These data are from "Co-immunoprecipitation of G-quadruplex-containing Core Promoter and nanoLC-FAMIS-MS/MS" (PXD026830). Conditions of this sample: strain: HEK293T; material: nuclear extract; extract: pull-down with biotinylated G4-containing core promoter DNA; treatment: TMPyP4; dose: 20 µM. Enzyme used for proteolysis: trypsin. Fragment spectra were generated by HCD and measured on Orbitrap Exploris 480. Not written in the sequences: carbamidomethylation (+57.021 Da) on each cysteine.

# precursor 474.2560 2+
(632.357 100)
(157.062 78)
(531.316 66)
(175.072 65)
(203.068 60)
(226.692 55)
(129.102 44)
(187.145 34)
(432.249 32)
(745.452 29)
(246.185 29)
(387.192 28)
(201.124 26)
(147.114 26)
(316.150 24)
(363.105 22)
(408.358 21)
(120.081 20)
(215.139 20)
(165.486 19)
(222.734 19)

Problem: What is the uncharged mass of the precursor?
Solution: Neutral mass: 946.497 Da; formula: (m/z − 1.00728) × 2.

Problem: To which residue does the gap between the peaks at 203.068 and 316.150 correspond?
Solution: The gap comes to 113.082. The residue that fits is leucine or isoleucine (L/I), residue mass 113.084.

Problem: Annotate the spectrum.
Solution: 147.114 is y1, 246.185 is y2, 432.249 is y4, 531.316 is y5, 745.452 is y7, 203.068 is b2, 316.150 is b3, 129.102 is y1-H2O, 175.072 is a2, 187.145 is int LT-CO, 201.124 is int TV, 215.139 is int LT, 387.192 is int TVDA

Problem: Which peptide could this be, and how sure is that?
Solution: SDLTVDAVK
Est. probability: 99%
Lower-ranked matches: -